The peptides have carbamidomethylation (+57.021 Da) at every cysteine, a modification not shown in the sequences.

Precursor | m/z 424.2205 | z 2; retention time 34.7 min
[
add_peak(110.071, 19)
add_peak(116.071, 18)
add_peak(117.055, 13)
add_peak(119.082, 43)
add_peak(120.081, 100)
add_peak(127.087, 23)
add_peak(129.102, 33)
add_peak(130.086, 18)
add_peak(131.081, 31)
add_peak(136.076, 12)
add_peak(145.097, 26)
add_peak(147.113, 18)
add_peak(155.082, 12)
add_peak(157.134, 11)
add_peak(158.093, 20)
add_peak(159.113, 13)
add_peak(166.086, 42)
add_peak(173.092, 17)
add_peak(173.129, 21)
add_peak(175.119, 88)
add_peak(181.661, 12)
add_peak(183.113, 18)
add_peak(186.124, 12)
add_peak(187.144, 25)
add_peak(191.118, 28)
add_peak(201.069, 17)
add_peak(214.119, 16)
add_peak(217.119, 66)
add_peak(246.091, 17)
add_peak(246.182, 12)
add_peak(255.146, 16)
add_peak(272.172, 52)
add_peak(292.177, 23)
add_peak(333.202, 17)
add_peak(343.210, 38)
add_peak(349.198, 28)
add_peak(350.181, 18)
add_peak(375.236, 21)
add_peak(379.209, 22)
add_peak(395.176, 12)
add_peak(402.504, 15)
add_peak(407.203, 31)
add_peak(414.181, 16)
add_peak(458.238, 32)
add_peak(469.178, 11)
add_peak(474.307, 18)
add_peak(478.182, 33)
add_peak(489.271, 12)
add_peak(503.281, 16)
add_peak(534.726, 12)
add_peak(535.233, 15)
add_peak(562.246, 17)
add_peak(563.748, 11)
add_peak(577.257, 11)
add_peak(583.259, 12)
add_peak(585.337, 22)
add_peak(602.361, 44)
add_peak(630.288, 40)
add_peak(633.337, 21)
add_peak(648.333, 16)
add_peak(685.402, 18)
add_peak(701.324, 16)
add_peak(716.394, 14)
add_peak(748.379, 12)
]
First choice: MNVEQVK
Assignment confidence: probable
Theoretical neutral mass: 846.4269 Da; Precursor mass error: -0.6 ppm; Taxon: Mycobacterium tuberculosis; Precursor neutral mass: 846.426 Da; Order taken from the database: E4-Q5
Interpreted peaks:
129.102 y1-18
147.113 y1
130.086 y1-17
246.091 b2
503.281 y4
701.324 b6
716.394 y6
246.182 y2

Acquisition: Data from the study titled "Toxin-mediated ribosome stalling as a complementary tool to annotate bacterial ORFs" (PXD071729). The sample derives from Mycobacterium tuberculosis H37Rv. Protein digestion was performed with trypsin. MS used: Orbitrap Eclipse.